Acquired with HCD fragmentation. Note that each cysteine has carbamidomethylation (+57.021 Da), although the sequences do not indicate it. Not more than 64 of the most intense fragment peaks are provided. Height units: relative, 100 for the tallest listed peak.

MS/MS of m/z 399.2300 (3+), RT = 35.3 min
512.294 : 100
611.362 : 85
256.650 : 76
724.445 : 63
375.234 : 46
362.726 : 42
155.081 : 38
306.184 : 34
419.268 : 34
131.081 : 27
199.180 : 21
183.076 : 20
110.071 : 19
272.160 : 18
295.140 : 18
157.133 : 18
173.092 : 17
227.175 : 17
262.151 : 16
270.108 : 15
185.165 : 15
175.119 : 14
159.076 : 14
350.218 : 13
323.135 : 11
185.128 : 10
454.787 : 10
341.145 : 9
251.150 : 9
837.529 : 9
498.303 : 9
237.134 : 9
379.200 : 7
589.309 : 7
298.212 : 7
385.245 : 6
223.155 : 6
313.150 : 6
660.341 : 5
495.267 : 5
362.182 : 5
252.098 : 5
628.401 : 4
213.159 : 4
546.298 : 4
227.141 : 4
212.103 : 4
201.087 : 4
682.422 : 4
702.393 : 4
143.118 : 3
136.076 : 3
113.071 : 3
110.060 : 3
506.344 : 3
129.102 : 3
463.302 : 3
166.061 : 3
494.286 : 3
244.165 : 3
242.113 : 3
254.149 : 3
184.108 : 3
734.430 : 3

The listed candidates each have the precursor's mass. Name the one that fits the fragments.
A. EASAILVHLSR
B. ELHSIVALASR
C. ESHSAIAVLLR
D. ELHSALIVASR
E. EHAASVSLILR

Answer: A
Matching b and y ions: 14 for A, 2 for B, 2 for C, 2 for D and 1 for E.

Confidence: 0.99
Fragment matches:
Imm-H	110.071
int(AS-CO)	131.081
int(AI-CO)	157.133
int(AS)	159.076
a2+	173.092
y1+	175.119
b2-H2O+	183.076
int(AI)	185.128
int(LV-CO)	185.165
int(IL-CO)	199.180
b2+	201.087
int(LV)	213.159
int(HL-CO)	223.155
int(IL)	227.175
int(VH)	237.134
int(HL)	251.150
int(SAI-H2O)	254.149
y4++	256.650
y2+	262.151
b3-H2O+	270.108
int(SAI)	272.160
int(AIL)	298.212
y5++	306.184
b4-H2O+	341.145
int(LVH)	350.218
y6++	362.726
y3+	375.234
int(SAIL)	385.245
y7++	419.268
y8++	454.787
int(ILVH)	463.302
y4-H2O+	494.286
y4-NH3+	495.267
y9++	498.303
y4+	512.294
y5+	611.362
y6+	724.445
y7+	837.529